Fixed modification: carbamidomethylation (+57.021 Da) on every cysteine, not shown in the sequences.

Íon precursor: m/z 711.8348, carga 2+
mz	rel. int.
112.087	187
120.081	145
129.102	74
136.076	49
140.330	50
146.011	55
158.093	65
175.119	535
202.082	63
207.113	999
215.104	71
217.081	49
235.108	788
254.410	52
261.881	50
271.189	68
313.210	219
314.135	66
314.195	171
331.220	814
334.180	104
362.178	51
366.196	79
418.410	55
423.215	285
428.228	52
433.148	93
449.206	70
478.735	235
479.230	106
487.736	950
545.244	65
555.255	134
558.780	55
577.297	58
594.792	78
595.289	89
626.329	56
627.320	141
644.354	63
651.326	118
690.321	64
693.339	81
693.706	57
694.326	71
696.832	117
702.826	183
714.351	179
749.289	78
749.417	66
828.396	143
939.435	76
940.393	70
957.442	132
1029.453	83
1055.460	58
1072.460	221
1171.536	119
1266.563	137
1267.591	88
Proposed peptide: SFVDENSPTDRR, probability 99%
Elemental formula: C58H91N19O23
Precursor mass error: +1.1 ppm
Bonds covered: 8 of 11
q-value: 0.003
Neutral mass: 1421.655 Da
Order taken from the database: S1-F2, P8-D10
Peaks accounted for: a2 = 207.113 | y8^2+ = 487.736 | y2 = 331.220 | b2 = 235.108 | y1 = 175.119 | y7^2+ = 423.215 | y8-H2O^2+ = 478.735 | y9-NH3 = 1072.460 | y2-H2O = 313.210 | immonium R-NH3 = 112.087 | prec-H2O^2+ = 702.826 | y6-NH3 = 714.351 | y2-NH3 = 314.195 | immonium F = 120.081 | y7-NH3 = 828.396 | y5-NH3 = 627.320 | y8-NH3 = 957.442 | y10-NH3 = 1171.536 | y8-NH3^2+ = 479.230 | b3 = 334.180 | y10^2+ 13C = 595.289 | y6^2+ = 366.196 | y10^2+ = 594.792 | int(VD) = 215.104 | b4 = 449.206 | int(PTD) = 314.135 | y1-NH3 = 158.093 | y9^2+ = 545.244 | y5 = 644.354 | int(NS) = 202.082 | y5-H2O = 626.329 | int(TD) = 217.081

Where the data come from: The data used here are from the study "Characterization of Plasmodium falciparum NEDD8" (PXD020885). Biological source: Saccharomyces cerevisiae. Experimental condition: strain: BY4741; material: anti-HA immunoprecipitate of cell lysate; genotype: wild type; treatment: anti-HA immunoprecipitation; medium: YPD; extract: in-gel tryptic digest. The proteins were cleaved with trypsin. The instrument was Q Exactive HF, and the fragmentation method was HCD.